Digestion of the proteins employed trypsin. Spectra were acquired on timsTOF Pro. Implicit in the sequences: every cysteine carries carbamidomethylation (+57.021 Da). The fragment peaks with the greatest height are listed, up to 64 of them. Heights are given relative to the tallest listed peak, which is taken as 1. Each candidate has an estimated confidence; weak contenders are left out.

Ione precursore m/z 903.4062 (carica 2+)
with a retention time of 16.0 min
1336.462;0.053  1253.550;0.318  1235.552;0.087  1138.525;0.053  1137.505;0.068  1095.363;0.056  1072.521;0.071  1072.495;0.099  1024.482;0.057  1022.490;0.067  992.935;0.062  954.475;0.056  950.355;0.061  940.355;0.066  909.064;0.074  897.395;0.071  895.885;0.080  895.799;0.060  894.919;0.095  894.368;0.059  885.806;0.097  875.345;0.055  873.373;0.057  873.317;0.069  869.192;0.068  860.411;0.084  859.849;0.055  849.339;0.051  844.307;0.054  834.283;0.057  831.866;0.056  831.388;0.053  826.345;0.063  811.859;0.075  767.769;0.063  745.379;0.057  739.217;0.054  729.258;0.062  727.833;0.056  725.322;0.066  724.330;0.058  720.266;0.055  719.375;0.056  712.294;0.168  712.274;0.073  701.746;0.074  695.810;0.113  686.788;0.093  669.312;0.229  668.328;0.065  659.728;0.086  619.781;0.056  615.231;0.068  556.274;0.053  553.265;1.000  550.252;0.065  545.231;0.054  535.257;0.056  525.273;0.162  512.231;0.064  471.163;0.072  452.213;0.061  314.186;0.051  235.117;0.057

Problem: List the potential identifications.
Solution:
- SGTLGHPGSLDDTTYER	99%

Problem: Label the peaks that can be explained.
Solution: 553.265: b6, 1253.550: y11, 669.312: y5, 525.273: a6, 695.810: y12++, 894.919: precursor-NH3++, 1235.552: y11-H2O, 1137.505: b12, 1022.490: b11, 550.252: y9++, 724.330: y13++, 535.257: b6-H2O, 619.781: b13++, 831.388: y15++

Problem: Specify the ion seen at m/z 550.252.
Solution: m/z 550.252: y9++, the last 9 residues (SLDDTTYER), charge 2+.

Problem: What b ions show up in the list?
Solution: b6, b11, b12 and b13.

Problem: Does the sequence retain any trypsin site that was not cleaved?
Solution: None present.

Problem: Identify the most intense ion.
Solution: The ion at m/z 553.265 is b6, corresponding to the first 6 residues (SGTLGH), charge 1+.